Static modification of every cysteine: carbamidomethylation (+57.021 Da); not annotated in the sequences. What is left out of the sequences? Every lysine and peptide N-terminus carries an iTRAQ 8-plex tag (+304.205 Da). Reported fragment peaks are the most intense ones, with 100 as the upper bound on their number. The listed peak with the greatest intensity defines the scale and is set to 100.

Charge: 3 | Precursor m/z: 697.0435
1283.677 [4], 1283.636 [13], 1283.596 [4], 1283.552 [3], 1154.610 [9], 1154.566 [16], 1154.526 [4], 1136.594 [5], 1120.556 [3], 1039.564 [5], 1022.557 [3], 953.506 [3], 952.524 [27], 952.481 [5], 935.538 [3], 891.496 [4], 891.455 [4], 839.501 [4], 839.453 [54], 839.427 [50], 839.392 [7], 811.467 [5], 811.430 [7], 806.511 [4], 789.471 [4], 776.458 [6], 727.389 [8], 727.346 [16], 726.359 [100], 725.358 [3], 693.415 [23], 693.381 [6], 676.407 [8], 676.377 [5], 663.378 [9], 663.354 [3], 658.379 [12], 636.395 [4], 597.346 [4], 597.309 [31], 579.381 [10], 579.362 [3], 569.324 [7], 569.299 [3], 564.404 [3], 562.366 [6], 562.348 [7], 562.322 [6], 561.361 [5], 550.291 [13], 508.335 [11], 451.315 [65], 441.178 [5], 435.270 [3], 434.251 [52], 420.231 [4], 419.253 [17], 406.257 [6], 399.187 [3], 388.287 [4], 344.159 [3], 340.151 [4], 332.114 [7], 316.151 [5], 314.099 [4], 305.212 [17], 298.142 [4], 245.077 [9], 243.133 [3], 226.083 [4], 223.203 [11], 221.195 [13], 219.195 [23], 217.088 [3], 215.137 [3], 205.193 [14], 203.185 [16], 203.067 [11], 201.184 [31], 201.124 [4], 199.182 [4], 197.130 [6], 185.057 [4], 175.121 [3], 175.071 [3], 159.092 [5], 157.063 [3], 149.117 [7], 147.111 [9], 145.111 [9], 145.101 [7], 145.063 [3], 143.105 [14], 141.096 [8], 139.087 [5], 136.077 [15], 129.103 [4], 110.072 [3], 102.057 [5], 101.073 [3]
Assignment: EYELLSDELNQK
Probability correct: 99%
Modifications: only the fixed ones | Elemental formula: C78[13C]14H149N21[15N]2O31 | Calculated monoisotopic mass: 2088.1200 Da | Precursor mass error: -5.4 ppm | Bonds covered: 11 of 11 | Source protein: Kinesin-like protein (KIF5B, A0ABI7ZCH8) | Taxon: Felis catus | Neutral mass: 2088.109 Da | Order taken from the database: none
Peak identities: 451.315 y1 | 579.381 y2 | 693.415 y3 | 806.511 y4 | 935.538 y5 | 569.299 y7++ | 434.251 b1 | 597.309 b2 | 726.359 b3 | 839.453 b4 | 952.524 b5 | 1039.564 b6 | 1154.566 b7 | 1283.636 b8 | 561.361 y2-H2O | 562.348 y2-NH3 | 676.377 y3-NH3 | 789.471 y4-NH3 | 1120.556 y7-NH3 | 1136.594 b7-H2O | 406.257 a1 | 569.324 a2 | 175.071 internal SD-CO | 203.067 internal SD | 215.137 internal EL-CO | 243.133 internal EL | 245.077 internal DE | 136.077 Imm-Y | 305.212 cleaved tag

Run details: The sample material stems from Felis catus. Conditions of this sample: time: 7 days post-infection. Protein cleavage by trypsin. Analysis was carried out on TripleTOF 5600.